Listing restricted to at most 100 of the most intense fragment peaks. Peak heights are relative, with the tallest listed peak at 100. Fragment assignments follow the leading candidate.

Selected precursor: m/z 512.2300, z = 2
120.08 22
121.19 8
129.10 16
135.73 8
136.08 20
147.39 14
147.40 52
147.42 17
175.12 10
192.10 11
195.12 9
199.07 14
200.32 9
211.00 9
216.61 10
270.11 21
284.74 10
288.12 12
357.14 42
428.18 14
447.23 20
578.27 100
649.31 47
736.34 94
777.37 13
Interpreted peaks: 175.12 -> y1, 199.07 -> b2-H2O, 270.11 -> b3-H2O, 288.12 -> b3, 357.14 -> b4-H2O, 428.18 -> b5-H2O, 447.23 -> y5, 578.27 -> y6, 649.31 -> y7, 736.34 -> y8
Ranked matches:
- (ac)-SSASAMGSAGR | secure
Mods: acetylation on the N-terminus
Protein: Atlastin-like isoform X1 (LOC113501762, A0A7E5WDP5)
Residues whose order the peaks leave open: S1-A3, G7-G10

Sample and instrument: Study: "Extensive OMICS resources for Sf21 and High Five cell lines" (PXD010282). The study covers Spodoptera frugiperda and Trichoplusia ni. Sample conditions: strain: High Five; material: cells; extract: tryptic peptides, high pH reversed-phase prefractionated; method: MaxQuant Andromeda peak list, HCD FTMS. Digested with trypsin. Peaks come from MaxQuant's processed lists, in which most multiply charged fragments are given as 1+.